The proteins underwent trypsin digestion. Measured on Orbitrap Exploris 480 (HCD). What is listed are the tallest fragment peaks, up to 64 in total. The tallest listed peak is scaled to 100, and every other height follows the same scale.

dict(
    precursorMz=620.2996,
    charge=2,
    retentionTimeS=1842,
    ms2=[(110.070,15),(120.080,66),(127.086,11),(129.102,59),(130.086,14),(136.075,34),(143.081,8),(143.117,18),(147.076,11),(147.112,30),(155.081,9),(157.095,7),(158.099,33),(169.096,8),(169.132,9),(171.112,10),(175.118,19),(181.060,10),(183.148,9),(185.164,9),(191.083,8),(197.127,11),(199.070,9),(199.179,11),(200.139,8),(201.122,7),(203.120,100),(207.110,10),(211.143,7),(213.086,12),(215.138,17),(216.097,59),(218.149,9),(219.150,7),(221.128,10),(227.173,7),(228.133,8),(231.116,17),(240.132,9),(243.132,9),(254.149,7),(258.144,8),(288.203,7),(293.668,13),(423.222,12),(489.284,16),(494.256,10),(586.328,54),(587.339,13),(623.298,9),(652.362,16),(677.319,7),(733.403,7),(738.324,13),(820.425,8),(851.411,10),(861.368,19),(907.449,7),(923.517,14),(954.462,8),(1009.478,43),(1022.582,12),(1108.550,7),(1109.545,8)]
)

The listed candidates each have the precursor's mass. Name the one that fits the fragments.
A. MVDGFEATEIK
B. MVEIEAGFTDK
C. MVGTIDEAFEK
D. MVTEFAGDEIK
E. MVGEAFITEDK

Best fit: C

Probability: 0.99
What each peak is:
| m/z | ion |
|---|---|
| 120.080 | imm(F) |
| 129.102 | y1-H2O |
| 130.086 | y1-NH3 |
| 147.112 | y1 |
| 203.120 | a2 |
| 231.116 | b2 |
| 258.144 | y2-H2O |
| 423.222 | y3 |
| 494.256 | y4 |
| 623.298 | y5 |
| 738.324 | y6 |
| 851.411 | y7 |
| 1009.478 | y9 |
| 1108.550 | y10 |
| 1109.545 | y10 isotope |